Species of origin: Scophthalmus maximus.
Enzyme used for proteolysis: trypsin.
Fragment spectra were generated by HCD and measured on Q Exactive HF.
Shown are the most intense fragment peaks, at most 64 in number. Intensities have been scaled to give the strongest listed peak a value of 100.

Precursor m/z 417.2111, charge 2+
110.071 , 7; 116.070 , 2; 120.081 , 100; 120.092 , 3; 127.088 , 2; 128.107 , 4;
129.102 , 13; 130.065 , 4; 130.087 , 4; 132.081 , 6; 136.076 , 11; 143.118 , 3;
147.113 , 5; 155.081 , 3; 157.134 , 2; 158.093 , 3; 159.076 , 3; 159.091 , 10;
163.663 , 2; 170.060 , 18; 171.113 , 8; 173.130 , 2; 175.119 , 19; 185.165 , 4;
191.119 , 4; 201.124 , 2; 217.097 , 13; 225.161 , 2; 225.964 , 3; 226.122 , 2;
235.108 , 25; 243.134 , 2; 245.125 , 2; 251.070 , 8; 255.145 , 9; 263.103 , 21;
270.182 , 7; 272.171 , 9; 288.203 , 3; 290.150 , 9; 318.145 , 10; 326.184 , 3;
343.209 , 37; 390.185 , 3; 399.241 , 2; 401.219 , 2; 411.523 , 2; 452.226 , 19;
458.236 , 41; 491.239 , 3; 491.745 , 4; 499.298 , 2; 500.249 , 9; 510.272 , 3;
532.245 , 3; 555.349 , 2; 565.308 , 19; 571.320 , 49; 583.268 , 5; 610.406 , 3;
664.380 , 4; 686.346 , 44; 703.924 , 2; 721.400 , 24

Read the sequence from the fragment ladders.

A precursor at m/z 417.2111 with charge 2+ means a neutral mass of 832.408 Da.

From the C-terminus, the y series, with water plus one proton (19.018) as its origin:
y1 175.119: +156.101 = R
y2 272.171: +97.052 = P
y3 343.209: +71.038 = A
y4 458.236: +115.027 = D
y5 571.320: +113.084 = L/I
y6 686.346: +115.026 = D
Interval from the last y ion to the full peptide (MH+): 147.07 = F

The peptide matched here is FDIDAPR; its mass is calculated as 832.408 Da. The mass differences alone cannot distinguish L from I.

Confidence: firm, 99%
Fragment ions: [(175.119, "y1"), (272.171, "y2"), (343.209, "y3"), (458.236, "y4"), (571.320, "y5"), (686.346, "y6"), (263.103, "b2"), (158.093, "y1-NH3"), (255.145, "y2-NH3"), (326.184, "y3-NH3"), (235.108, "a2"), (120.081, "immonium F")]